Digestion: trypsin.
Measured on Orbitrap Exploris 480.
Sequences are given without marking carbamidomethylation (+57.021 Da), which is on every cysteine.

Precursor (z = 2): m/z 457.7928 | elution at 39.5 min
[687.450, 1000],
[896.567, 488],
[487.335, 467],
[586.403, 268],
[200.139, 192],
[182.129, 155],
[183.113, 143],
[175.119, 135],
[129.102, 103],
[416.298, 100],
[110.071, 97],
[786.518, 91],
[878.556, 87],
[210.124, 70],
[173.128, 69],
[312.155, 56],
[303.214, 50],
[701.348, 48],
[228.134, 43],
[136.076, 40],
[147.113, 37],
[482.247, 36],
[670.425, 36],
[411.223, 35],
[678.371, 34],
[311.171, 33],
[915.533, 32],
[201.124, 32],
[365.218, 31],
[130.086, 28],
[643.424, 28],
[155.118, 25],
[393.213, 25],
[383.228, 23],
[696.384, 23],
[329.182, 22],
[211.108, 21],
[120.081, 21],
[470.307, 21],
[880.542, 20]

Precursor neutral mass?
913.571 Da, from (m/z − 1.00728) × 2.

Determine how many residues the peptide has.
The peptide has 8 residues.

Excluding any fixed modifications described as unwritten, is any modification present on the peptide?
No reportable modification.

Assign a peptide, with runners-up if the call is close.
1. QVTVAIKR (99%)

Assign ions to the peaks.
| m/z | ion |
|---|---|
| 687.450 | y6 |
| 487.335 | y4 |
| 586.403 | y5 |
| 200.139 | a2 |
| 183.113 | int(VT-H2O) |
| 175.119 | y1 |
| 416.298 | y3 |
| 786.518 | y7 |
| 210.124 | b2-H2O |
| 173.128 | int(VT-CO) |
| 312.155 | b3-NH3 |
| 303.214 | y2 |
| 228.134 | b2 |
| 670.425 | y6-NH3 |
| 411.223 | b4-NH3 |
| 311.171 | b3-H2O |
| 201.124 | int(VT) |
| 329.182 | b3 |
| 211.108 | b2-NH3 |
| 470.307 | y4-NH3 |

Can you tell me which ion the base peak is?
The signal at m/z 687.450 corresponds to y6, namely the last 6 residues (TVAIKR), charge 1+.

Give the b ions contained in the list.
b2 and b3.

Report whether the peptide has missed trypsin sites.
Yes, 1; the enzyme did not cut after K7.

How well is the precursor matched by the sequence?
The error is +0.2 ppm relative to the theoretical m/z of 457.7927.